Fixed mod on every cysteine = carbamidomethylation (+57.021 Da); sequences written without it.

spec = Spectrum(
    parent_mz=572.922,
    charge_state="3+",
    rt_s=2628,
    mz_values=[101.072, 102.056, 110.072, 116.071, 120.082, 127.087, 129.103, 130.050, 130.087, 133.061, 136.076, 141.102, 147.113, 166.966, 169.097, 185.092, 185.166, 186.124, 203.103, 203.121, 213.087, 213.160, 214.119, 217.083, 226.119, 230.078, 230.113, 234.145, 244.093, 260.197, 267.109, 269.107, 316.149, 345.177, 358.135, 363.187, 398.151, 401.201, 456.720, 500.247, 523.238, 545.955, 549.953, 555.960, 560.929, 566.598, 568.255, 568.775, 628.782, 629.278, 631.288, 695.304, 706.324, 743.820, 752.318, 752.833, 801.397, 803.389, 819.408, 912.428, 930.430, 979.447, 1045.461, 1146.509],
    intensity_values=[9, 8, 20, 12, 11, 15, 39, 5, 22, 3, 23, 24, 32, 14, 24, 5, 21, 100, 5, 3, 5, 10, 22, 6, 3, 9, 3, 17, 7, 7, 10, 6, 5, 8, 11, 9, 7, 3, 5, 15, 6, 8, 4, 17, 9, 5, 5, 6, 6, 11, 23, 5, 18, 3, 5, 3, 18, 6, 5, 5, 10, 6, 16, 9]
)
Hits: {"NVNDQTN(+0.98)EGIMHESK": 0.99}
Formula: C68H109N21O29S | Calculated monoisotopic mass: 1715.7421 Da | Intensity explained: 63% | Protein: Carbamoyl-phosphate synthase [ammonia], mitochondrial (CPS1, P31327) | Location: 355-369 | Measured neutral mass: 1715.744 Da
What each peak is:
mz,ion
147.113,y1
234.145,y2
363.187,y3
500.247,y4
631.288,y5
316.149,y5 2+
801.397,y7
401.201,y7 2+
930.430,y8
1045.461,y9
523.238,y9 2+
1146.509,y10
695.304,y12 2+
752.318,y13 2+
214.119,b2
129.103,y1-H2O
130.087,y1-NH3
345.177,y3-H2O
912.428,y8-H2O
456.720,y8-H2O 2+
628.782,y11-H2O 2+
629.278,y11-NH3 2+
743.820,y13-NH3 2+
186.124,a2
217.083,internal TN(+0.98)
230.078,internal ND
230.113,internal QT
244.093,internal DQ
267.109,internal HE
269.107,internal MH
358.135,internal NDQ
398.151,internal MHE
101.072,immonium Q
102.056,immonium E
110.072,immonium H

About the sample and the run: Sample: Homo sapiens. Sample conditions: method: Q Exactive, LC-MS/MS. Peptides were fragmented with HCD.